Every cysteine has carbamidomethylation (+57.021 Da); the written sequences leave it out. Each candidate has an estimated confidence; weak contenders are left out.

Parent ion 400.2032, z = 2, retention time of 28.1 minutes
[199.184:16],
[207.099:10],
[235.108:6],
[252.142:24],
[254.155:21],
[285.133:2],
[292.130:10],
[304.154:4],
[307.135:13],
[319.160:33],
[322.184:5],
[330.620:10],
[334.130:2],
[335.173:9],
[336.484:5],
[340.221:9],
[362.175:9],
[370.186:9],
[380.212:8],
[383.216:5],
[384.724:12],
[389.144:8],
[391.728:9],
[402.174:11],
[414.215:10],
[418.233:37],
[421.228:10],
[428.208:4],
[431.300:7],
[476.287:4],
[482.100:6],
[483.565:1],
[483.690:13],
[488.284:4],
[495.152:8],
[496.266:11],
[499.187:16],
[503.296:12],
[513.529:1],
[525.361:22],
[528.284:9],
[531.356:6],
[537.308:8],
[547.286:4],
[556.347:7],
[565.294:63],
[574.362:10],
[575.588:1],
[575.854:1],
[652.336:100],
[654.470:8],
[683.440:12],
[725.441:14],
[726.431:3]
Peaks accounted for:
- 319.160: y3
- 418.233: y4
- 565.294: y5
- 652.336: y6
- 235.108: b2
- 547.286: y5-H2O
Top hit: FSFVDGK (prob. 98%)
Modified residues: none; Error: +0.8 ppm; Share of listed intensity explained: 37%; Backbone bonds with an ion: 4 of 6; Measured neutral mass: 798.392 Da; Stretches of unproven order: D5-K7

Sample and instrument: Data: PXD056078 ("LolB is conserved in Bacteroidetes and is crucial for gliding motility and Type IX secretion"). Sample from Flavobacterium johnsoniae. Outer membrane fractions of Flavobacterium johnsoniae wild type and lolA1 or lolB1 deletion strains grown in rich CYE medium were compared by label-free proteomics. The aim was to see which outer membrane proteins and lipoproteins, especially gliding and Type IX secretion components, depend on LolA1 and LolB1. Digestion was done with trypsin. Instrument = timsTOF Pro.